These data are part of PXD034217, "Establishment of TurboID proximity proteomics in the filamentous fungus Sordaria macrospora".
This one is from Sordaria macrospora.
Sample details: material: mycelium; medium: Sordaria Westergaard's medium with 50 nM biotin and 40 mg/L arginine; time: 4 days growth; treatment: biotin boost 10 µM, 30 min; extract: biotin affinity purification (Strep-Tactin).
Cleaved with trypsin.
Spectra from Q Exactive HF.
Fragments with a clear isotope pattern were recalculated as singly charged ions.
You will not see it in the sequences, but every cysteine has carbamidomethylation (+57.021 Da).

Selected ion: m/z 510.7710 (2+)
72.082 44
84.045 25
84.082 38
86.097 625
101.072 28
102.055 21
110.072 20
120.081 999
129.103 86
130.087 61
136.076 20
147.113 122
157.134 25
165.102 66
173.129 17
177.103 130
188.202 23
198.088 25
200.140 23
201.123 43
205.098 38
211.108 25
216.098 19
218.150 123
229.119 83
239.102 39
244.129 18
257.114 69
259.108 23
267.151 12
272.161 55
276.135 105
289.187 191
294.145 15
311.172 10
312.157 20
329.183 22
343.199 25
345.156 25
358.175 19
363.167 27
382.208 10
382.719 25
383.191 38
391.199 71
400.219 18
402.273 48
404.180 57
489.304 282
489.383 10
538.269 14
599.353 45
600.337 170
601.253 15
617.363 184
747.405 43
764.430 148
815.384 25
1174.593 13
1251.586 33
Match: (+27.99)-DIFQSIAAK
Confidence: 85%
Runners-up: none
Calculated mass: 1019.5288 Da; Precursor error: -1.3 ppm; Bond coverage: 7 of 8; Source protein: 6-phosphogluconate dehydrogenase, decarboxylating (SMACR_02832, A0A8S9A005); Protein positions: 157-165; Species: Sordaria macrospora; Measured neutral mass: 1019.527 Da; Order not fixed by the main ion series: D1-I2
Peak labels: 84.05 (Q-NH3 immonium), 84.08 (K-NH3 immonium), 86.10 (L/I immonium), 101.07 (Q immonium), 120.08 (F immonium), 129.10 (y1-H2O), 130.09 (y1-NH3), 147.11 (y1), 198.09 (internal QS-H2O), 200.14 (y2-H2O), 201.12 (y2-NH3), 216.10 (internal QS), 218.15 (y2), 229.12 (a2), 239.10 (b2-H2O), 257.11 (b2), 272.16 (y3-NH3), 276.14 (internal FQ), 289.19 (y3), 311.17 (internal QSI-H2O), 329.18 (internal QSI), 343.20 (internal SIAA), 345.16 (internal FQS-H2O), 363.17 (internal FQS), 382.72 (y7^2+), 400.22 (internal QSIA), 402.27 (y4), 404.18 (b3), 489.30 (y5), 599.35 (y6-H2O), 600.34 (y6-NH3), 617.36 (y6), 747.41 (y7-NH3), 764.43 (y7)